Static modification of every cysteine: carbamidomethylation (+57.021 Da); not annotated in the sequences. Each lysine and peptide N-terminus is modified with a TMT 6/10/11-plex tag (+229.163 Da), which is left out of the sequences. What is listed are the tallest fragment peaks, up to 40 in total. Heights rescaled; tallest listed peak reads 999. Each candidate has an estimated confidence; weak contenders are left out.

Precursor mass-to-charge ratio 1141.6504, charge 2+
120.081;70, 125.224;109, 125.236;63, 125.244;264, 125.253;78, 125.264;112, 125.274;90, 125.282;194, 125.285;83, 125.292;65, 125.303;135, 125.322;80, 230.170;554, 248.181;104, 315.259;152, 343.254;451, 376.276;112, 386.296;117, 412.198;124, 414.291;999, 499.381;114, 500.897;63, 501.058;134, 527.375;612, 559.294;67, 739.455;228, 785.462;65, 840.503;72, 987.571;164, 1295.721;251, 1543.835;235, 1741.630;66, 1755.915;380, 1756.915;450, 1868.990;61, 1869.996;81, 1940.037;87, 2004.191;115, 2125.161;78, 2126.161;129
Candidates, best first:
1. LALPDTFPWQVLLNVNGR 90%
Mods: only the fixed ones
Molecular formula: C104[13C]4H169N26[15N]O27
Intensity explained: 72%
Bonds covered: 8 of 17
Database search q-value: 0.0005
Measured neutral mass: 2281.286 Da
Labelled peaks: 559.294 y5, 785.462 y7, 1295.721 y11, 1543.835 y13, 1755.915 y15, 1868.990 y16, 1940.037 y17, 343.254 b1, 414.291 b2, 527.375 b3, 739.455 b5, 840.503 b6, 987.571 b7, 315.259 a1, 386.296 a2, 499.381 a3, 412.198 internal PWQ, 120.081 immonium F, 230.170 tag ion, 1756.915 y15 isotope, 1869.996 y16 isotope

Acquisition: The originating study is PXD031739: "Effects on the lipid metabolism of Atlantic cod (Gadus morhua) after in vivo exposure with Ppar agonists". The sample material stems from Gadus morhua. Sample details: material: liver. Cleaved with trypsin. Measured on Q Exactive (HCD).